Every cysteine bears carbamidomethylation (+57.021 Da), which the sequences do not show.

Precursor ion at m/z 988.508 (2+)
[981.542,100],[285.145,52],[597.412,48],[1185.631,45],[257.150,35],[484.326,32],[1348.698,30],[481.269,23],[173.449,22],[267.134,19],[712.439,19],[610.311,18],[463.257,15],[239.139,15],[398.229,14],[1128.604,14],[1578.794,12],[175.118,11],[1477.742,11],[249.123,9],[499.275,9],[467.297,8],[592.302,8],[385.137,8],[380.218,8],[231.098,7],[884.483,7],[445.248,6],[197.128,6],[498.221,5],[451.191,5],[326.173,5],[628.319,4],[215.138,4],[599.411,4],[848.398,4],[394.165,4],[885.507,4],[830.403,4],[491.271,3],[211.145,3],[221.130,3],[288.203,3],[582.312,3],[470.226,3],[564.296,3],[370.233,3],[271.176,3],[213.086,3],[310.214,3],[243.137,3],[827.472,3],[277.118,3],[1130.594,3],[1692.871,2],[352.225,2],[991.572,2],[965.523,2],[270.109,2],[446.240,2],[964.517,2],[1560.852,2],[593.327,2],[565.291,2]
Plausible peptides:
* [Acetyl]-ELLTEYGFPGDDIPVIR: strong, 85%
Mods: acetylation on the N-terminus
Formula: C91H138N20O29
Calculated mass: 1974.9939 Da
Intensity explained: 83%
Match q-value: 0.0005
Source protein: Elongation factor Tu (tuf, Q8R603)
Organism: Fusobacterium nucleatum
Labelled peaks:
[981.542,100] [y9],[285.145,52] [b2],[597.412,48] [y5],[1185.631,45] [y11],[257.150,35] [a2],[484.326,32] [y4],[1348.698,30] [y12],[481.269,23] [b4-H2O],[173.449,22] [unknown],[267.134,19] [b2-H2O],[712.439,19] [y6],[610.311,18] [b5-H2O],[463.257,15] [unknown],[239.139,15] [unknown],[398.229,14] [b3],[1128.604,14] [y10],[1578.794,12] [y14],[175.118,11] [y1],[1477.742,11] [y13],[249.123,9] [unknown],[499.275,9] [b4],[467.297,8] [y4-NH3],[592.302,8] [unknown],[385.137,8] [int PGDD],[380.218,8] [b3-H2O],[231.098,7] [int TE],[884.483,7] [y8],[445.248,6] [unknown],[197.128,6] [int PV],[498.221,5] [int PGDDI],[451.191,5] [unknown],[326.173,5] [int DIP],[628.319,4] [b5],[215.138,4] [int LT],[599.411,4] [unknown],[848.398,4] [b7],[394.165,4] [int TEY],[885.507,4] [unknown],[830.403,4] [b7-H2O],[491.271,3] [y9++],[211.145,3] [int IP],[221.130,3] [unknown],[288.203,3] [y2],[582.312,3] [unknown],[470.226,3] [unknown],[564.296,3] [unknown],[370.233,3] [a3],[271.176,3] [y2-NH3],[213.086,3] [int TE-H2O],[310.214,3] [int IPV],[243.137,3] [unknown],[827.472,3] [y7],[277.118,3] [unknown],[1130.594,3] [unknown],[1692.871,2] [unknown],[352.225,2] [unknown],[991.572,2] [unknown],[965.523,2] [y9-NH3 isotope],[270.109,2] [int PGD],[446.240,2] [unknown],[964.517,2] [y9-NH3],[1560.852,2] [unknown],[593.327,2] [y11++],[565.291,2] [unknown]

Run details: Sampled organism(s): Fusobacterium nucleatum subsp. nucleatum ATCC 23726. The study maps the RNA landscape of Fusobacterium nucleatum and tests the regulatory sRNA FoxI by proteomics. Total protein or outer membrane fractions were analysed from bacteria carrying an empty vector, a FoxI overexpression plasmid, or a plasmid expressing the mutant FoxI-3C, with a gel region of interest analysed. Conditions of this sample: strain: ATCC 23726. The proteins underwent trypsin digestion. Acquisition: HCD on Orbitrap Fusion.